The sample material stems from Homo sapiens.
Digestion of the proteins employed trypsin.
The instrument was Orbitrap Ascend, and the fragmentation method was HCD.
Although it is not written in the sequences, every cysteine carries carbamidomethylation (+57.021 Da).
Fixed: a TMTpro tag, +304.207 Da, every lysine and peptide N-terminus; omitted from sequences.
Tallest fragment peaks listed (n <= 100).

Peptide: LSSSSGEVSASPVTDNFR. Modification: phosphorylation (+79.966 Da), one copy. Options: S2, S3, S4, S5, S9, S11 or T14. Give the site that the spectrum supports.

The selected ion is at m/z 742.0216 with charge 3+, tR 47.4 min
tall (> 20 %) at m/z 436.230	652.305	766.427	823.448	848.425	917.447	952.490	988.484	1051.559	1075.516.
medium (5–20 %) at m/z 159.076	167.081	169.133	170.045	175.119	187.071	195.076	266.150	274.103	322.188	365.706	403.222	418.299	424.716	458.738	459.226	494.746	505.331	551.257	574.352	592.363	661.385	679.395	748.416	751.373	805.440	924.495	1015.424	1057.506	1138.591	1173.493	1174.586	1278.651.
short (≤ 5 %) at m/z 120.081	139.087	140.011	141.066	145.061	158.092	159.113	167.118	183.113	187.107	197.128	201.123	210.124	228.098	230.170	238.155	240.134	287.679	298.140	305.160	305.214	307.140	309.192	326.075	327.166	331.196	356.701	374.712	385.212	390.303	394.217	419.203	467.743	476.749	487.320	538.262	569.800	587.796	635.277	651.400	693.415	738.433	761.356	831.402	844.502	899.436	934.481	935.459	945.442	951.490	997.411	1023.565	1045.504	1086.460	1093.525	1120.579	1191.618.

y8 at 1015.424, y9 at 1086.460 and b9 at 1138.591 can be explained by S11 but not by S9. Ion evidence (y7^2 at 424.716, y6 at 751.373 and y7 at 848.425) fits S11, not T14. b6 at 823.448, b7 at 952.490 and b8 at 1051.559 can be matched with the modification on S11, but not with it on S5. The peptide is LSSSSGEVSAS[Phospho]PVTDNFR; the site is S11.

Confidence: 99%
Assigned peaks:
m/z 120.08: imm. F
m/z 141.07: internal SA-18
m/z 145.06: internal SG
m/z 158.09: y1-17
m/z 159.08: internal SA
m/z 159.11: internal VS-28
m/z 169.13: internal PV-28
m/z 175.12: y1
m/z 183.11: internal VT-18
m/z 187.07: internal GE
m/z 187.11: internal VS
m/z 197.13: internal PV
m/z 201.12: internal VT
m/z 274.10: internal SGE
m/z 305.16: y2-17
m/z 305.21: whole tag
m/z 322.19: y2
m/z 326.08: internal SAS[Phospho]
m/z 390.30: a1
m/z 418.30: b1
m/z 419.20: y3-17
m/z 424.72: y7^2
m/z 436.23: y3
m/z 459.23: y8-98^2
m/z 487.32: b2-18
m/z 494.75: y9-98^2
m/z 505.33: b2
m/z 538.26: y10-98^2
m/z 551.26: y4
m/z 574.35: b3-18
m/z 587.80: y11-98^2
m/z 592.36: b3
m/z 635.28: y5-17
m/z 651.40: a4
m/z 652.31: y5
m/z 661.39: b4-18
m/z 679.40: b4
m/z 738.43: a5
m/z 748.42: b5-18
m/z 751.37: y6
m/z 766.43: b5
m/z 805.44: b6-18
m/z 823.45: b6
m/z 831.40: y7-17
m/z 848.43: y7
m/z 917.45: y8-98
m/z 924.50: a7
m/z 934.48: b7-18
m/z 952.49: b7
m/z 988.48: y9-98
m/z 997.41: y8-18
m/z 1015.42: y8
m/z 1023.57: a8
m/z 1051.56: b8
m/z 1075.52: y10-98
m/z 1086.46: y9
m/z 1120.58: b9-18
m/z 1138.59: b9
m/z 1173.49: y10
m/z 1174.59: y11-98
m/z 1191.62: b10-18
m/z 1278.65: b11-98